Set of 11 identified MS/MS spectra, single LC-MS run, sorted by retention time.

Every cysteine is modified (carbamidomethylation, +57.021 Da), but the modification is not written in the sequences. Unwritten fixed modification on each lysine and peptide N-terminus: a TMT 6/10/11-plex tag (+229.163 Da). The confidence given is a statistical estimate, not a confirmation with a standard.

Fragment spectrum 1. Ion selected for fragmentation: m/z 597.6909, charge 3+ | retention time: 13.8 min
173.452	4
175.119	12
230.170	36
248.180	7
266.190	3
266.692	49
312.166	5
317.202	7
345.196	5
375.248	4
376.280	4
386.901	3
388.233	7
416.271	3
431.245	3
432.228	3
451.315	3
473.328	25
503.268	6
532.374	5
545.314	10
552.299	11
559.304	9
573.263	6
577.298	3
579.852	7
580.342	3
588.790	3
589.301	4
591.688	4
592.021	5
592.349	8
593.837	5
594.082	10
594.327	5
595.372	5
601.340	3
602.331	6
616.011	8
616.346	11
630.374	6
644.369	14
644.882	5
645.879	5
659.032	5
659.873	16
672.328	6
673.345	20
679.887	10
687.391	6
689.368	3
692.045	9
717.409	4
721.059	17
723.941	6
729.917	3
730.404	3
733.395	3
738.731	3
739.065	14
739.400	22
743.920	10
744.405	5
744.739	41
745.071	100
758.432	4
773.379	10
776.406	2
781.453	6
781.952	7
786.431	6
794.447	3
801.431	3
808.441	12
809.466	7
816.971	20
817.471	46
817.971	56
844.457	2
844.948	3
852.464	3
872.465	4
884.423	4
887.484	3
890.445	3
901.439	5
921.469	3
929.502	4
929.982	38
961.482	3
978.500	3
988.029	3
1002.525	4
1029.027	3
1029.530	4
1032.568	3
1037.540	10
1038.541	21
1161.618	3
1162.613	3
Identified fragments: 230.170 = tag ion; 317.202 = a1; 345.196 = b1; 376.280 = y1; 432.228 = b2; 451.315 = y4++; 473.328 = y2; 503.268 = b3; 591.688 = prec-H2O+++; 592.021 = prec-NH3+++; 595.372 = y7++; 602.331 = b4; 659.873 = b9++; 689.368 = b5; 723.941 = y10++; 776.406 = b6; 890.445 = b7; 961.482 = b8
Suggested sequence: DSAVSSNAKPK - 90%
Elemental formula: C69[13C]12H138N17[15N]3O24
Precursor error: +0.1 ppm
Measured neutral mass: 1790.051 Da

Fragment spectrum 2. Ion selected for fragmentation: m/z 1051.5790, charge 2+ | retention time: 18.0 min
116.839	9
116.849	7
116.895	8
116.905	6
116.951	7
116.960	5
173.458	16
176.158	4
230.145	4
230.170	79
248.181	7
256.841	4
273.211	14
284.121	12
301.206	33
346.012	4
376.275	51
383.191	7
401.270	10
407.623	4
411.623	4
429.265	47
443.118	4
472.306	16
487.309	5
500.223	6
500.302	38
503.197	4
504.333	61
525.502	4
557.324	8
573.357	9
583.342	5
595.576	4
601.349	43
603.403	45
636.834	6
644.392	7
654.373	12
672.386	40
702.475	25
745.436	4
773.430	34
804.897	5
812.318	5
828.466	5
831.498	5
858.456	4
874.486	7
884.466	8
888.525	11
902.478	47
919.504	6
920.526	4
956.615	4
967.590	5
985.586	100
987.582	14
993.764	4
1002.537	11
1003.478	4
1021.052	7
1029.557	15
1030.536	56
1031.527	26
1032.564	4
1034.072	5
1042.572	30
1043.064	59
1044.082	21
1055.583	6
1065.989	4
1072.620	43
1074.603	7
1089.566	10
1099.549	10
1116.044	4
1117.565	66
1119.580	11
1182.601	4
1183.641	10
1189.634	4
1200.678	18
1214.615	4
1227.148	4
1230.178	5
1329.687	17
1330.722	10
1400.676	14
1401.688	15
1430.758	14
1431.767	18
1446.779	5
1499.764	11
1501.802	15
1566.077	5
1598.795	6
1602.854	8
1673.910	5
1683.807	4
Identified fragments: 230.170 = tag ion; 273.211 = a1; 284.121 = internal-PGE; 301.206 = b1; 376.275 = y1; 383.191 = internal-PGEV; 401.270 = a2; 429.265 = b2; 472.306 = a3; 487.309 = y2-NH3; 500.302 = b3; 504.333 = y2; 573.357 = a4; 583.342 = b4-H2O; 601.349 = b4; 603.403 = y3; 644.392 = a5; 654.373 = b5-H2O; 672.386 = b5; 702.475 = y4; 745.436 = a6; 773.430 = b6; 874.486 = a7; 884.466 = b7-H2O; 888.525 = y6; 902.478 = b7; 985.586 = y7; 1002.537 = a8; 1030.536 = b8; 1042.572 = prec-H2O++; 1043.064 = prec-NH3++; 1055.583 = y8-NH3; 1072.620 = y8; 1089.566 = a9; 1099.549 = b9-H2O; 1117.565 = b9; 1183.641 = y9-NH3; 1200.678 = y9; 1214.615 = b10; 1400.676 = b12; 1401.688 = b12 M+1; 1430.758 = y11; 1431.767 = y11 M+1; 1499.764 = b13; 1501.802 = y12; 1598.795 = b14; 1602.854 = y13; 1673.910 = y14
Suggested sequence: AQATATEQSPGEVVQK - 99%
Elemental formula: C84[13C]8H154N22[15N]2O31
Precursor error: +0.6 ppm
Measured neutral mass: 2101.143 Da

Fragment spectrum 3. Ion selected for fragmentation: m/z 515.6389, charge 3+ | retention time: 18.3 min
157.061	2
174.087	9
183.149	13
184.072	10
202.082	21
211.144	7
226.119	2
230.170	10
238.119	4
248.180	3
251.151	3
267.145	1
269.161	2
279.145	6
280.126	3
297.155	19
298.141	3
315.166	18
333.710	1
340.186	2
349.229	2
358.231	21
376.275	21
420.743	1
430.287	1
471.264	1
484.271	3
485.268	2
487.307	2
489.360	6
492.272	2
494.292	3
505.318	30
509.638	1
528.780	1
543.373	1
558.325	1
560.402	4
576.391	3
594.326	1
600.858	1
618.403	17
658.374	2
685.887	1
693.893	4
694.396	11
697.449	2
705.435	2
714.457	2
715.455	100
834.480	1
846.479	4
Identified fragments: 230.170 = tag ion; 251.151 = b2++; 376.275 = y1; 420.743 = b5++; 484.271 = b2-NH3; 485.268 = b6++; 489.360 = y2; 509.638 = prec-H2O+++; 528.780 = b7++; 576.391 = y3; 600.858 = y8++; 705.435 = y4; 834.480 = y5
Suggested sequence: DRPIEESLK - 90%
Elemental formula: C62[13C]8H119N15[15N]2O21
Precursor error: -1.7 ppm
Measured neutral mass: 1543.895 Da

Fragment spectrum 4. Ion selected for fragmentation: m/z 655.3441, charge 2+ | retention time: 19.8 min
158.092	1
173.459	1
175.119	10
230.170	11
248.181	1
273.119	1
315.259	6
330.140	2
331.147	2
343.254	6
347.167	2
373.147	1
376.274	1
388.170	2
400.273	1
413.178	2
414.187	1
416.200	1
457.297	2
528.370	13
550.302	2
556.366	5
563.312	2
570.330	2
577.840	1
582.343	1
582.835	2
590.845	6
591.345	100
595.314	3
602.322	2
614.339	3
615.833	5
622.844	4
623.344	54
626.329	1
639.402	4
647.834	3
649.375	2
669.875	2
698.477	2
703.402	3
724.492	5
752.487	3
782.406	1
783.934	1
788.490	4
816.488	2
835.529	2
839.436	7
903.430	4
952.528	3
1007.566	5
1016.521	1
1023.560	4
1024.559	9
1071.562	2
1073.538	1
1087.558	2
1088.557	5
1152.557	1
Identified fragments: 158.092 = y1-NH3; 175.119 = y1; 230.170 = tag ion; 273.119 = y2-NH3; 315.259 = a1; 330.140 = y3-NH3; 343.254 = b1; 347.167 = y3; 400.273 = b2; 457.297 = b3; 528.370 = a4; 556.366 = b4; 623.344 = prec-CH4SO++; 639.402 = b5-CH4SO; 703.402 = b5; 752.487 = b6-CH4SO; 788.490 = a6; 816.488 = b6; 903.430 = y9-CH4SO
Suggested sequence: IGGVM[Oxidation]IM[Oxidation]GDR - 90%
Elemental formula: C51[13C]4H97N14[15N]O17S2
Precursor error: +0.3 ppm
Measured neutral mass: 1308.674 Da

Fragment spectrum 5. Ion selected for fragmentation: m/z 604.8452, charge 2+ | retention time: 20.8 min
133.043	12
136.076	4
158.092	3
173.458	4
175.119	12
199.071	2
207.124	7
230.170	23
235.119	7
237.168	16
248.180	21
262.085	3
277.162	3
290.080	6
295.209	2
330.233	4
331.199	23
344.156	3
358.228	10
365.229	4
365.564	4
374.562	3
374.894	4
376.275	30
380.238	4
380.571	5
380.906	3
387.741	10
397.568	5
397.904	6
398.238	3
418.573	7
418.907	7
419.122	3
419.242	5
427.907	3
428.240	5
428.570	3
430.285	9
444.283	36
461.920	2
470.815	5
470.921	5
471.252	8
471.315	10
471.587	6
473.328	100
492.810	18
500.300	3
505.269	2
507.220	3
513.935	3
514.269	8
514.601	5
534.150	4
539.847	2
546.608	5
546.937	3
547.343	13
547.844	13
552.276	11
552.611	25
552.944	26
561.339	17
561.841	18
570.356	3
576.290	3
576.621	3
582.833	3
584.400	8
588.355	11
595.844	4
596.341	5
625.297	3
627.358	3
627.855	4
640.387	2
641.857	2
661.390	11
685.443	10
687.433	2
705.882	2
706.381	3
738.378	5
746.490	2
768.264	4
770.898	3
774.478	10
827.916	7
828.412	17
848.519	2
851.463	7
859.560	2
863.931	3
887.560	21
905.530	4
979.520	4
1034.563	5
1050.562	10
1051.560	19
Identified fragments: 136.076 = imm Y; 158.092 = y1-NH3; 175.119 = y1; 230.170 = tag ion; 330.233 = a1; 344.156 = y3-NH3; 358.228 = b1; 471.315 = b2; 507.220 = y4-NH3; 584.400 = b3; 595.844 = prec-H2O++; 596.341 = prec-NH3++; 625.297 = y5; 685.443 = b4; 738.378 = y6; 848.519 = b5; 851.463 = y7; 905.530 = b6; 1034.563 = b7
Suggested sequence: QILTYGER - 90%
Elemental formula: C51[13C]4H90N13[15N]O16
Precursor error: -0.4 ppm
Measured neutral mass: 1207.676 Da

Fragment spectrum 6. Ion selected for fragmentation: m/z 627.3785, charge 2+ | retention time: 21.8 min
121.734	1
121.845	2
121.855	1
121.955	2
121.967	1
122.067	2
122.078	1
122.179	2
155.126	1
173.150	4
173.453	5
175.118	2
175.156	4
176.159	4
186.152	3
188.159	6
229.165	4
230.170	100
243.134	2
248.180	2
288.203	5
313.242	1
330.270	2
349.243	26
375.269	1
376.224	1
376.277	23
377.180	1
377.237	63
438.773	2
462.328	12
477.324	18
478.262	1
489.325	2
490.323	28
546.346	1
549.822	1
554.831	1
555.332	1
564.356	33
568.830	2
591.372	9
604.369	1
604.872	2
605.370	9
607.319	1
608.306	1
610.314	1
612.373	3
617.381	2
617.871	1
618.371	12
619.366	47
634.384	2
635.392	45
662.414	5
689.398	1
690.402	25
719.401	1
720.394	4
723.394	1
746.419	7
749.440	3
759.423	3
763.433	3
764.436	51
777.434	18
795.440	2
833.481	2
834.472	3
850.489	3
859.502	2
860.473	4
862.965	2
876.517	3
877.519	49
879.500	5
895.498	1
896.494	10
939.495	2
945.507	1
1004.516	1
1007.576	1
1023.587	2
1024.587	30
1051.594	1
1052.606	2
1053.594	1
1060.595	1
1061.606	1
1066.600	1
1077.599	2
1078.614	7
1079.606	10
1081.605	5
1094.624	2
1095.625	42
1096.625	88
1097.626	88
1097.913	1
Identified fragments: 230.170 = tag ion; 243.134 = internal-IE; 349.243 = a1; 376.277 = y1; 377.237 = b1; 462.328 = a2; 477.324 = y2; 490.323 = b2; 546.346 = y3-H2O; 564.356 = y3; 591.372 = a3; 617.381 = y4-H2O; 618.371 = prec-H2O++; 619.366 = b3; 635.392 = y4; 690.402 = b4; 746.419 = y5-H2O; 749.440 = a5; 759.423 = b5-H2O; 764.436 = y5; 777.434 = b5; 859.502 = y6-H2O; 860.473 = b6-H2O; 877.519 = y6
Suggested sequence: FIEASTK - 99%
Elemental formula: C52[13C]8H98N10[15N]2O16
Precursor error: -0.7 ppm
Measured neutral mass: 1252.742 Da

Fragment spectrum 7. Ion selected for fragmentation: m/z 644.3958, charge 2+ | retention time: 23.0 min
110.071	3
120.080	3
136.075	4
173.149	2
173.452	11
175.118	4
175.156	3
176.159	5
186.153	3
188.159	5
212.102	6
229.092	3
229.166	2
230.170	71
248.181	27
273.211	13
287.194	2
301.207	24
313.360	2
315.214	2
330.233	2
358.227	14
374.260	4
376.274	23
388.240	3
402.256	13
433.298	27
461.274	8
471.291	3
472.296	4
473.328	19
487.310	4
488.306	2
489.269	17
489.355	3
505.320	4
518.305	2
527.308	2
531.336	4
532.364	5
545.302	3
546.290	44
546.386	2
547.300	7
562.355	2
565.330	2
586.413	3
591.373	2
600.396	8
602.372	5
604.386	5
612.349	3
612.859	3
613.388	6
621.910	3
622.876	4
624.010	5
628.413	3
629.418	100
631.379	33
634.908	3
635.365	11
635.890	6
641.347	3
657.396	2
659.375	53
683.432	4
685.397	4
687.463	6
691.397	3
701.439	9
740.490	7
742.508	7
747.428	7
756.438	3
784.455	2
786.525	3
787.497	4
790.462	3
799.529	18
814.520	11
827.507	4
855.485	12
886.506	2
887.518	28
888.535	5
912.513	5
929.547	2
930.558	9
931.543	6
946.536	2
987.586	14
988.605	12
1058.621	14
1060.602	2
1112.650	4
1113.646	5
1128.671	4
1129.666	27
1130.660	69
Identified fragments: 230.170 = tag ion; 273.211 = a1; 301.207 = b1; 315.214 = y4++; 330.233 = a2; 358.227 = b2; 376.274 = y1; 433.298 = y2; 461.274 = a3; 489.269 = b3; 532.364 = y3; 546.290 = b4; 629.418 = y4; 631.379 = a5; 635.890 = prec-NH3++; 659.375 = b5; 742.508 = y5; 756.438 = b6; 799.529 = y6; 855.485 = b7; 912.513 = b8; 930.558 = y7; 987.586 = y8
Suggested sequence: AGMGLPVGK - 99%
Elemental formula: C52[13C]8H104N12[15N]2O14S
Precursor error: -1.2 ppm
Measured neutral mass: 1286.777 Da
Probably mixed in: GTITVIPK (2+), giving 388.240 = b2; 473.328 = y2; 586.413 = y3; 602.372 = b4; 701.439 = b5; 786.525 = y5; 814.520 = b6

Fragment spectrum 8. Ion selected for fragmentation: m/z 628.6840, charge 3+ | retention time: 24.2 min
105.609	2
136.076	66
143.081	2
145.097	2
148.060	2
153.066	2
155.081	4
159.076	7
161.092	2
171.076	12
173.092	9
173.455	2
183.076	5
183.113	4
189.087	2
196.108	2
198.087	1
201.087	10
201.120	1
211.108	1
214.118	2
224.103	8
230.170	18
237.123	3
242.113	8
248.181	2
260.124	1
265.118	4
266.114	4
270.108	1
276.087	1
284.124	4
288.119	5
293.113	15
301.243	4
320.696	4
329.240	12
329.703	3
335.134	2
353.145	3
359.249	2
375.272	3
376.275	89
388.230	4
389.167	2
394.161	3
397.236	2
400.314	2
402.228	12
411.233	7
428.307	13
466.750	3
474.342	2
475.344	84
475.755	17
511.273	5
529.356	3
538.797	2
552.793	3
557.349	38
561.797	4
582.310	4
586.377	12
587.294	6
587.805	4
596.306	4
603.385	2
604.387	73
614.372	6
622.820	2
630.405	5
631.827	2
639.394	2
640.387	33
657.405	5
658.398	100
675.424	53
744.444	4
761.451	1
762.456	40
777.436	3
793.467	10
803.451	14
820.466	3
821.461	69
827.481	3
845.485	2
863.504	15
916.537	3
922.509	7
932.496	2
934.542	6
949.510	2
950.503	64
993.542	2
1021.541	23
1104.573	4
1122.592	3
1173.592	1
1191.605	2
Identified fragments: 136.076 = imm Y; 145.097 = internal-AT-CO; 155.081 = internal-AT-H2O; 159.076 = internal-SA; 161.092 = internal-TS-CO; 171.076 = internal-TS-H2O; 173.092 = internal-AT; 183.076 = internal-EA-H2O; 189.087 = internal-TS; 201.087 = internal-EA; 230.170 = tag ion; 237.123 = internal-TY-CO; 242.113 = internal-ATS-H2O; 260.124 = internal-ATS; 265.118 = internal-TY; 270.108 = internal-SAE-H2O; 288.119 = internal-SAE; 293.113 = internal-YE; 301.243 = a1; 329.240 = b1; 329.703 = y4-NH3++; 359.249 = y1-NH3; 376.275 = y1; 389.167 = internal-EATS; 394.161 = internal-ETY; 400.314 = a2; 428.307 = b2; 475.344 = y2; 529.356 = a3; 557.349 = b3; 586.377 = y3-H2O; 604.387 = y3; 630.405 = a4; 640.387 = b4-H2O; 658.398 = b4; 675.424 = y4; 744.444 = y5-H2O; 762.456 = y5; 793.467 = a5; 803.451 = b5-H2O; 821.461 = b5; 845.485 = y6-H2O; 863.504 = y6; 916.537 = y7-H2O; 922.509 = a6; 932.496 = b6-H2O; 934.542 = y7; 950.503 = b6; 993.542 = a7; 1021.541 = b7; 1104.573 = b8-H2O; 1122.592 = b8; 1191.605 = b9-H2O
Suggested sequence: VVETYEATSAEVK - 99%
Elemental formula: C78[13C]8H140N16[15N]2O28
Precursor error: +0.4 ppm
Measured neutral mass: 1883.030 Da

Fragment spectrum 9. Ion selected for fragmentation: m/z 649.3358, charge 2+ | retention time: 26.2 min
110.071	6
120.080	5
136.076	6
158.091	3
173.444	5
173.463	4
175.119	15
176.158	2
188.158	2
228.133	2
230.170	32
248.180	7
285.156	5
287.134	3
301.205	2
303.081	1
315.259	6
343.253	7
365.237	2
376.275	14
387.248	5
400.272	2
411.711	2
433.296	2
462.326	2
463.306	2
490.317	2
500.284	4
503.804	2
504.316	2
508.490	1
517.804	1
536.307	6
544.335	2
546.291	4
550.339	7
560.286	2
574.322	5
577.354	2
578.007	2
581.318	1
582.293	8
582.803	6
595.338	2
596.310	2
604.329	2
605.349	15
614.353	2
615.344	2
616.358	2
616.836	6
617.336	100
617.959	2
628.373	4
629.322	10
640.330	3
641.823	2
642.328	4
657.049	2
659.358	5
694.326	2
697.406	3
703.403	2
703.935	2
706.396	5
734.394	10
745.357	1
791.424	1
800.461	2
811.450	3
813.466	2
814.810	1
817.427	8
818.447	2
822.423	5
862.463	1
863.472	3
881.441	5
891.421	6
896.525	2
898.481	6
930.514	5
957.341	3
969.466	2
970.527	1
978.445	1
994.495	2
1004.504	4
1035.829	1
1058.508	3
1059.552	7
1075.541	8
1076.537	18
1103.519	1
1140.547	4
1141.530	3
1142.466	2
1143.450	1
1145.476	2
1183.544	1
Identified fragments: 120.080 = imm F; 158.091 = y1-NH3; 175.119 = y1; 230.170 = tag ion; 287.134 = y2-NH3; 315.259 = a1; 343.253 = b1; 462.326 = a2; 490.317 = b2; 500.284 = y4-CH4SO; 577.354 = a3; 605.349 = b3; 617.336 = prec-CH4SO++; 629.322 = y5-CH4SO; 640.330 = prec-H2O++; 706.396 = a4; 734.394 = b4; 817.427 = b5-CH4SO; 881.441 = b5; 891.421 = y7-CH4SO; 930.514 = b6-CH4SO; 994.495 = b6; 1059.552 = b7-CH4SO
Suggested sequence: LFDEM[Oxidation]LER - 99%
Elemental formula: C54[13C]4H93N12[15N]O18S
Precursor error: -1.3 ppm
Measured neutral mass: 1296.657 Da

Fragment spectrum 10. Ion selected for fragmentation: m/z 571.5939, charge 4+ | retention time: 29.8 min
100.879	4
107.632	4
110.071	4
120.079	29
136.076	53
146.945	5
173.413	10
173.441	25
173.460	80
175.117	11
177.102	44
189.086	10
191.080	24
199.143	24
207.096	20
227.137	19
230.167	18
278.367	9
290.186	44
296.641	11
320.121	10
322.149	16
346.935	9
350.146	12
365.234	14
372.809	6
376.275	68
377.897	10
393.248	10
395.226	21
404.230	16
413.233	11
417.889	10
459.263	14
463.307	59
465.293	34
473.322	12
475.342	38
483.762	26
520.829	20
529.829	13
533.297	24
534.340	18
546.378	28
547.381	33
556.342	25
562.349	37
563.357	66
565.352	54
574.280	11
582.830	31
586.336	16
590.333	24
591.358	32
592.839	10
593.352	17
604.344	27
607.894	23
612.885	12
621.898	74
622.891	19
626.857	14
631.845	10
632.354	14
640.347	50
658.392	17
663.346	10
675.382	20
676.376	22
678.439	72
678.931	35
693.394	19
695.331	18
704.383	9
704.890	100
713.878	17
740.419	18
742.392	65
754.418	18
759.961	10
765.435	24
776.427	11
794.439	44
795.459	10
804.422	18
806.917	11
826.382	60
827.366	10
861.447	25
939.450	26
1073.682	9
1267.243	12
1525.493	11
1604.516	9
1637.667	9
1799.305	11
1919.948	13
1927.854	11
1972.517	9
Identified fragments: 136.076 = imm Y; 376.275 = y1; 463.307 = y2; 465.293 = b4++; 534.340 = y3; 556.342 = b6-H2O++; 565.352 = b6++; 591.358 = y4; 612.885 = b7-H2O++; 621.898 = b7++; 678.439 = b8++; 759.961 = b9++; 765.435 = y6
Suggested sequence: LKNDISLLYSSGASK - 99%
Elemental formula: C94[13C]12H178N21[15N]3O30
Precursor error: +0.5 ppm
Measured neutral mass: 2282.346 Da

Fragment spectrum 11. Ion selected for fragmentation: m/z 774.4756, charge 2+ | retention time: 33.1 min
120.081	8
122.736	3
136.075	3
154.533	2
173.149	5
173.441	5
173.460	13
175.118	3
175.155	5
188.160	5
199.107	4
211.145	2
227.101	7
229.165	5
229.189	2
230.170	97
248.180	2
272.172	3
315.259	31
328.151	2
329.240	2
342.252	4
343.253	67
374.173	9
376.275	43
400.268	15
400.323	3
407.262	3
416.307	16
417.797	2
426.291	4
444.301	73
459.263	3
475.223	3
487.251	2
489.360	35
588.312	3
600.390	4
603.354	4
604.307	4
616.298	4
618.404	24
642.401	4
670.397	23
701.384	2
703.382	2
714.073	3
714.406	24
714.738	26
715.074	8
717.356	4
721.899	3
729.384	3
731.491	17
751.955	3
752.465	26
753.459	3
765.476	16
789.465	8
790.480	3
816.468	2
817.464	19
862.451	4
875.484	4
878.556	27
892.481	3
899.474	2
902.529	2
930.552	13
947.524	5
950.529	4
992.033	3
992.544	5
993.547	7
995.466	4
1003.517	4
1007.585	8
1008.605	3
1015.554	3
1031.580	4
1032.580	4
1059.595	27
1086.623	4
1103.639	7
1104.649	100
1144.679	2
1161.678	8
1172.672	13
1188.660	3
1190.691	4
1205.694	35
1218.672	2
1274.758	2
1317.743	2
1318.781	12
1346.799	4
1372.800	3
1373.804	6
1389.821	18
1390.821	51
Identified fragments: 120.081 = imm F; 199.107 = internal-TP; 227.101 = internal-PE; 230.170 = tag ion; 315.259 = a1; 328.151 = internal-TPE; 343.253 = b1; 374.173 = internal-PEF; 376.275 = y1; 416.307 = a2; 426.291 = b2-H2O; 444.301 = b2; 487.251 = internal-PEFL; 489.360 = y2; 600.390 = y3-H2O; 603.354 = y8++; 616.298 = internal-PEFLE; 618.404 = y3; 642.401 = a4; 670.397 = b4; 729.384 = internal-PEFLEL; 731.491 = y4; 765.476 = prec-H2O++; 789.465 = a5; 817.464 = b5; 878.556 = y5; 930.552 = b6; 1007.585 = y6; 1059.595 = b7; 1086.623 = y7-H2O; 1104.649 = y7; 1144.679 = a8; 1172.672 = b8; 1188.660 = y8-NH3; 1205.694 = y8
Suggested sequence: LTPEFLELK - 99%
Elemental formula: C68[13C]8H124N12[15N]2O19
Precursor error: -0.6 ppm
Measured neutral mass: 1546.937 Da

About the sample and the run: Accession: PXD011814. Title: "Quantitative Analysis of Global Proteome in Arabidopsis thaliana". The material is from Arabidopsis thaliana. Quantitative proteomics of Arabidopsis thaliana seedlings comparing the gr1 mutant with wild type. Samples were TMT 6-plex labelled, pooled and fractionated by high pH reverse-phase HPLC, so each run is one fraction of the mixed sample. Liquid nitrogen grinding, urea lysis, TCA precipitation, trypsin digestion, TMT 6-plex labelling, high pH RP-HPLC into 18 fractions, nanoLC-MS/MS on Q Exactive with EASY-nLC 1000. Sample details: material: seedling. Digest: trypsin. These are HCD spectra acquired on Q Exactive.